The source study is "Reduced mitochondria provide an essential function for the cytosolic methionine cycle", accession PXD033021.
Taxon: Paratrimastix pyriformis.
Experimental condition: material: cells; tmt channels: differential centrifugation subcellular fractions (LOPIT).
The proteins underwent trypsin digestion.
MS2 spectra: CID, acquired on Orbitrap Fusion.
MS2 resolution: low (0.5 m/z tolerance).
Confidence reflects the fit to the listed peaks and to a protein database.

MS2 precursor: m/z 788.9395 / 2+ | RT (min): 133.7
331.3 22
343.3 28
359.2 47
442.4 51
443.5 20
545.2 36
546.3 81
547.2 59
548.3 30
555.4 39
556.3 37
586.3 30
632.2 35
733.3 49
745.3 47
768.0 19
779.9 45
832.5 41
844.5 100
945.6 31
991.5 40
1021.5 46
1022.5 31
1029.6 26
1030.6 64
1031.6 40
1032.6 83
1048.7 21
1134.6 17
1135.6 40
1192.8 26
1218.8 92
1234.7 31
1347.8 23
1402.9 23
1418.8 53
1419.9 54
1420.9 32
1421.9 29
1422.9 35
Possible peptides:
1. [+229.1629]-EWSLVFGSGPLR | secure
Modifications: a TMT 6/10/11-plex tag on the N-terminus
Theoretical neutral mass: 1575.8612 Da
Intensity explained: 59%
Cleavages seen: 10 of 11
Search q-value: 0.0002
Source protein: GPI anchored protein (PAPYR_1979, A0ABQ8UQH4)
Organism: Paratrimastix pyriformis
Precursor neutral mass: 1575.864 Da
Stretches of unproven order: P10-L11
Fragment ions: [(331.3, "a1"), (359.2, "b1"), (442.4, "y4"), (443.5, "y4 isotope"), (545.2, "b2"), (586.3, "y6"), (632.2, "b3"), (733.3, "y7"), (745.3, "b4"), (779.9, "prec-H2O 2+"), (832.5, "y8"), (844.5, "b5"), (945.6, "y9"), (991.5, "b6"), (1030.6, "b7-H2O"), (1031.6, "b7-H2O isotope"), (1032.6, "y10"), (1048.7, "b7"), (1135.6, "b8"), (1192.8, "b9"), (1218.8, "y11"), (1402.9, "b11")]